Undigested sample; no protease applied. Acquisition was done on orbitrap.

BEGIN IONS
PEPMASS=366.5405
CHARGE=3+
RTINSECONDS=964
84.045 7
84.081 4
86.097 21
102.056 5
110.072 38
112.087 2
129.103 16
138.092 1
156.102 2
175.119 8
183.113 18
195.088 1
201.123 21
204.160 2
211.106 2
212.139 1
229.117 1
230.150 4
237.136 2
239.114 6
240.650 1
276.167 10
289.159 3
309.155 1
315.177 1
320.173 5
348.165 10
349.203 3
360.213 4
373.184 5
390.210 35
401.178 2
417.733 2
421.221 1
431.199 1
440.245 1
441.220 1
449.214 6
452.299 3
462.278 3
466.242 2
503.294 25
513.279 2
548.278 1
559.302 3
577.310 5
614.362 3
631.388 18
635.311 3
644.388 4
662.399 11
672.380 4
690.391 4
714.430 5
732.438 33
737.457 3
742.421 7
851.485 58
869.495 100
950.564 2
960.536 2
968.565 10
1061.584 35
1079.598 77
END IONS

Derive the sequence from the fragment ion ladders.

Precursor record: m/z 366.5405 | charge 3+ | neutral mass 1096.600 Da.

Beginning at water plus a proton (19.018), read the y ions from the C-terminus:
y1 175.119: +156.101 = R
y2 276.167: +101.048 = T
y3 390.210: +114.043 = N
y4 503.294: +113.084 = L/I
y5 631.388: +128.094 = K
y6 732.438: +101.050 = T
y7 869.495: +137.057 = H
y8 968.565: +99.070 = V
Subtract the last y ion from the whole peptide (MH+): 129.04 = E

EVHTKINTR, calculated mass 1096.599 Da, is the peptide that was matched. The steps do not tell L from I, so the letters chosen there are not shown by the ladders.

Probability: 0.99
What each peak is: imm. E-H2O = 84.05 | imm. K-NH3 = 84.08 | imm. L/I = 86.10 | a1 = 102.06 | imm. H = 110.07 | imm. R-NH3 = 112.09 | y1 = 175.12 | a2 = 201.12 | b2-H2O = 211.11 | int TK-H2O = 212.14 | b2 = 229.12 | int TK = 230.15 | int VH = 237.14 | int HT = 239.11 | y2 = 276.17 | b5-H2O++ = 289.16 | b3-H2O = 348.17 | y3-NH3 = 373.18 | y3 = 390.21 | b4-H2O = 449.21 | y4 = 503.29 | b5-H2O = 577.31 | y5-NH3 = 614.36 | y5 = 631.39 | b6-H2O = 690.39 | y6-H2O = 714.43 | y6 = 732.44 | y7-H2O = 851.49 | y7 = 869.50 | y8 = 968.57